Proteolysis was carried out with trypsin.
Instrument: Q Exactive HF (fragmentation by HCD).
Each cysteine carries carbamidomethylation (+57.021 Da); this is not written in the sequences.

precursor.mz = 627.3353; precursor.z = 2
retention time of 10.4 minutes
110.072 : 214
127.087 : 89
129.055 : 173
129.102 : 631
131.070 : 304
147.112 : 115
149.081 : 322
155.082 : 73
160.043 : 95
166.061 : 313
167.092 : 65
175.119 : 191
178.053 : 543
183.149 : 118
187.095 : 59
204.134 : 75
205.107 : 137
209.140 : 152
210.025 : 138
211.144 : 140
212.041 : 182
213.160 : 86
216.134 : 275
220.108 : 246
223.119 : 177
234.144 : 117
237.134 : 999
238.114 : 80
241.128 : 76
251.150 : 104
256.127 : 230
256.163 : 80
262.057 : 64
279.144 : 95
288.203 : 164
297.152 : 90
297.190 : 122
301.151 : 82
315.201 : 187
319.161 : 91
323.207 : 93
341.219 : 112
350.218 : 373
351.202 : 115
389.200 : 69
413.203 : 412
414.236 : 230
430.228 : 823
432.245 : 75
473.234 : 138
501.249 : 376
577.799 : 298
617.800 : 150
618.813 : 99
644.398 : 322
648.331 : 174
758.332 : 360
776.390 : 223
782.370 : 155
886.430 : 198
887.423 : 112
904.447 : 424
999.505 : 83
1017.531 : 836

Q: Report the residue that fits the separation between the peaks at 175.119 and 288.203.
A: The spacing of 113.084 matches leucine or isoleucine (L/I), whose residue mass is 113.084.

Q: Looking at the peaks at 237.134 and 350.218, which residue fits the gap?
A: The two peaks differ by 113.084; this matches leucine or isoleucine (L/I), residue mass 113.084.

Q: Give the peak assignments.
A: 175.119 -> y1 +R, 288.203 -> y2 +L, 648.331 -> y6, 776.390 -> y7 +Q, 904.447 -> y8 +Q, 1017.531 -> y9 +L, 577.799 -> y10++ +H, 237.134 -> b2 +VH, 350.218 -> b3 +L, 886.430 -> y8-H2O, 887.423 -> y8-NH3, 209.140 -> a2, 110.072 -> imm(H)

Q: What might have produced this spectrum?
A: VHLQQSGSELR, 99%

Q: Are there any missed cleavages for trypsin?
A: No.

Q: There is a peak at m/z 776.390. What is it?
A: m/z 776.390 is due to y7, that is, the last 7 residues (QSGSELR), charge 1+.

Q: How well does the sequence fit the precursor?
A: Taking 627.3335 as the calculated m/z, the error equals +2.9 ppm.

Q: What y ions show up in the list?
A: y1, y2, y6, y7, y8, y9 and y10.